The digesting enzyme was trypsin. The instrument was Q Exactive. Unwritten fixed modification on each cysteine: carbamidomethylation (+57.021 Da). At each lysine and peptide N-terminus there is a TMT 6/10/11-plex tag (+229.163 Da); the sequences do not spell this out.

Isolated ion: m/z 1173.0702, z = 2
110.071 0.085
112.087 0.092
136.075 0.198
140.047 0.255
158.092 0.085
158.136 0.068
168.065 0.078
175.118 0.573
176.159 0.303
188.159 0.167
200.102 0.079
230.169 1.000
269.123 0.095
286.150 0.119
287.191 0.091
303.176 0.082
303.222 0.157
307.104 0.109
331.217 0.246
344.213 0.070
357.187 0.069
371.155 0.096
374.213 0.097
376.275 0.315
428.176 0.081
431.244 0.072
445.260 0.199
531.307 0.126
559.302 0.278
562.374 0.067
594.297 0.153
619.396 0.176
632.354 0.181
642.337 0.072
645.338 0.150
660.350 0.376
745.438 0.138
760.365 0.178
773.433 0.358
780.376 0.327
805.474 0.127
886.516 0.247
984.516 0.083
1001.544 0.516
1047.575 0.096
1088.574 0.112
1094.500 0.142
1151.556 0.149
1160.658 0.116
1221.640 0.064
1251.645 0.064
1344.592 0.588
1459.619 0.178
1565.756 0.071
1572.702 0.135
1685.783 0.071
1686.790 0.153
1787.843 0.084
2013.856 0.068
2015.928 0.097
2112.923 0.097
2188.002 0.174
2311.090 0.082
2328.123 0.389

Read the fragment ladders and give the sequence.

Given a precursor m/z of 1173.0702 and a charge of 2+, the neutral mass equals 2344.126 Da.

Reading the y ions from the C-terminus, with water plus a proton (19.018) as the start:
y1 175.118: +156.100 = R
y2 303.176: +128.058 = Q
y3 374.213: +71.037 = A
y5 594.297: +220.084 = a gap, perhaps G + Y
y6 780.376: +186.079 = W
y(n) 1094.500: +314.124 = a gap, perhaps Q + W
y(n) 1344.592: +250.092 = a gap, perhaps S + Y
y(n) 1459.619: +115.027 = D
y(n) 1572.702: +113.083 = L/I
y(n) 1685.783: +113.081 = L/I
Spacing between the final y ion and MH+: 659.35 = a gap, not read here

b series | from N-terminus | start H+ (1.007):
b1 331.217: +330.210 = T with the terminal +229.16
b2 445.260: +114.043 = N
b3 559.302: +114.042 = N
b4 660.350: +101.048 = T
b5 773.433: +113.083 = L/I
b6 886.516: +113.083 = L/I
b7 1001.544: +115.028 = D
b8 1088.574: +87.030 = S
b9 1251.645: +163.071 = Y
b(n) 1565.756: +314.111 = a gap, not read here

The steps fix TNNTLLDSY[gap 314.111]W[gap 220.084]AQR, where a mass stands for residues that they leave open. Mass does not tell L from I, so L stands for either.

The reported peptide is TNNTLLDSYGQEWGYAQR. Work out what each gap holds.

314.111: GQE, 314.123 by calculation
220.084: GY, 220.085 by calculation
Calculated mass 2344.129 Da; observed 2344.126 Da.

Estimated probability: 99%
Identified fragments: 112.087 imm. R-NH3 | 136.075 imm. Y | 158.092 y(1)-NH3 | 175.118 y(1) | 200.102 int. AQ | 230.169 intact tag | 286.150 y(2)-NH3 | 303.176 y(2) | 303.222 a(1) | 331.217 b(1) | 357.187 y(3)-NH3 | 374.213 y(3) | 445.260 b(2) | 531.307 a(3) | 559.302 b(3) | 594.297 y(5) | 632.354 a(4) | 642.337 b(4)-H2O | 660.350 b(4) | 745.438 a(5) | 773.433 b(5) | 780.376 y(6) | 886.516 b(6) | 984.516 b(7)-NH3 | 1001.544 b(7) | 1088.574 b(8) | 1094.500 y(9) | 1251.645 b(9) | 1344.592 y(11) | 1459.619 y(12) | 1565.756 b(12) | 1572.702 y(13) | 1685.783 y(14)